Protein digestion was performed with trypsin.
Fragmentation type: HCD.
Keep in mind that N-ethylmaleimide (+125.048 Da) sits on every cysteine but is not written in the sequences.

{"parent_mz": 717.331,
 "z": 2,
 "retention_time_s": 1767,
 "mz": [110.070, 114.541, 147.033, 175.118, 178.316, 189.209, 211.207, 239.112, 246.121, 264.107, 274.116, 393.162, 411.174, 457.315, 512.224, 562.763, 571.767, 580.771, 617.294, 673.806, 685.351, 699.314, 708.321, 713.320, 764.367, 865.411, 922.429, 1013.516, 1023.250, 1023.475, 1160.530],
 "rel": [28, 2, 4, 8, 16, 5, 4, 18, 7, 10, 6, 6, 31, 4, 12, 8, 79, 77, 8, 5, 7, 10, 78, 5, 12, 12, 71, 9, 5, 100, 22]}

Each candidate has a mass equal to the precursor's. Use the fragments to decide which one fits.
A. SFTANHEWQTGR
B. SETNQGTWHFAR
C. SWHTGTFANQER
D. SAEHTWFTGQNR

It's C: SWHTGTFANQER.

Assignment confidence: 99%
Assigned peaks: imm H at 110.07 | y1 at 175.12 | HT internal at 239.11 | a2 at 246.12 | b2 at 274.12 | b3-H2O at 393.16 | b3 at 411.17 | b4 at 512.22 | y10-H2O++ at 571.77 | y10++ at 580.77 | y5 at 617.29 | y11++ at 673.81 | parent-H2O++ at 708.32 | y6 at 764.37 | y7 at 865.41 | y8 at 922.43 | y9 at 1023.48 | y10 at 1160.53